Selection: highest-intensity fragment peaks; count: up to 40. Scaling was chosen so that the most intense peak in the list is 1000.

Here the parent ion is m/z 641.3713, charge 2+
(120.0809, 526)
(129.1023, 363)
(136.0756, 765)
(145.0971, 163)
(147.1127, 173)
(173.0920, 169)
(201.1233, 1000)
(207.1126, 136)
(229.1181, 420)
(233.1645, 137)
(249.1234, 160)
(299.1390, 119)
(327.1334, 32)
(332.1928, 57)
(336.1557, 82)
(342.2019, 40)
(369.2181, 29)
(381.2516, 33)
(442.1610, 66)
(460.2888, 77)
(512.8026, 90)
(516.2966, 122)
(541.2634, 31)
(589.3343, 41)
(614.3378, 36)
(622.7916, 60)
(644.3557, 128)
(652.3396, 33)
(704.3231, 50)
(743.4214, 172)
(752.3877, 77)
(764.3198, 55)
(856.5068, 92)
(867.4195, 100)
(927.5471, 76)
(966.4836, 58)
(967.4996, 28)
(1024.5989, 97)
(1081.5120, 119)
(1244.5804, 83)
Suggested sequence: GISPALVQPLMR (prob. 0.90)
Molecular formula: C57H100N16O15S
Error: +0.4 ppm
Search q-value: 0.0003
Source protein: DENN domain-containing protein 2A (Dennd2a, Q8C4S8)
Protein's organism: Mus musculus
Ions assigned: 743.4214 is y6, 644.3557 is y5, 516.2966 is y4, 1024.5989 is y9, 856.5068 is y7, 512.8026 is y9^2+, 927.5471 is y8
Likely co-fragmented peptide: DLLTAYYDVDYEKNAK/3 at m/z 640.98, with 147.1127 is y1, 229.1181 is b2, 332.1928 is y3, 342.2019 is b3, 460.2888 is y4, 589.3343 is y5, 867.4195 is y7, 966.4836 is y8, 1081.5120 is y9, 1244.5804 is y10

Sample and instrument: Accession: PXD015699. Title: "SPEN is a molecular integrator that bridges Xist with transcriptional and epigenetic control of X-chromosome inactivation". Species of origin: Mus musculus. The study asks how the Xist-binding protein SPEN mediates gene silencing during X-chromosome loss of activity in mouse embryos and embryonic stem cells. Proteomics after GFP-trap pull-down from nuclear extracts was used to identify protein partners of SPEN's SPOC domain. The proteins had been digested by trypsin. Fragmentation by HCD; spectra measured on Q Exactive HF-X.